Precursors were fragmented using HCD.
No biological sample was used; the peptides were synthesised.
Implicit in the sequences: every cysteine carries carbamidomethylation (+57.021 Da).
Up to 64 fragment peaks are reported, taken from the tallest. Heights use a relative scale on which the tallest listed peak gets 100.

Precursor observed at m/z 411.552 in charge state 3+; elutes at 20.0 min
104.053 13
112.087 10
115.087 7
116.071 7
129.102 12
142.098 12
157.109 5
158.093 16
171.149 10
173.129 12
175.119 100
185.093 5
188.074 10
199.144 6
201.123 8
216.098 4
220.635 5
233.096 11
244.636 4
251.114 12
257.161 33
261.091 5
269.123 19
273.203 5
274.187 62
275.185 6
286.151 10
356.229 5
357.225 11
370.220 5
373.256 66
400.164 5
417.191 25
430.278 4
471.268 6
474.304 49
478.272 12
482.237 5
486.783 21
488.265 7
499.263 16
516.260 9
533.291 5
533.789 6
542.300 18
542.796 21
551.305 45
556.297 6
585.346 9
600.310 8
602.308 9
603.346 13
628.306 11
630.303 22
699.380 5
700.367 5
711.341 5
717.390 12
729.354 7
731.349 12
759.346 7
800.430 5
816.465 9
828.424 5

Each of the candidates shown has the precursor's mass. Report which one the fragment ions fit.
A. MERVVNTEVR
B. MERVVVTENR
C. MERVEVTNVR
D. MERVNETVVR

Option D. Matched b and y ions per candidate: 9 for A, 8 for B, 9 for C and 14 for D.

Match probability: 99%
Assigned peaks: immonium M at 104.053, immonium R-NH3 at 112.087, y1-H2O at 157.109, y1-NH3 at 158.093, internal VV-CO at 171.149, internal TV-CO at 173.129, y1 at 175.119, internal VV at 199.144, internal TV at 201.123, a2 at 233.096, y2-NH3 at 257.161, b2 at 261.091, y2 at 274.187, internal ER at 286.151, y3-NH3 at 356.229, internal RVN at 370.220, y3 at 373.256, b3-NH3 at 400.164, b3 at 417.191, y4 at 474.304, y8-NH3++ at 478.272, y8++ at 486.783, a4 at 488.265, internal ERVN at 499.263, b4 at 516.260, y9-H2O++ at 542.300, y9-NH3++ at 542.796, y9++ at 551.305, a5 at 602.308, y5 at 603.346, b5 at 630.303, y6-H2O at 699.380, y6-NH3 at 700.367, y6 at 717.390, a6 at 731.349, b6 at 759.346, y7 at 816.465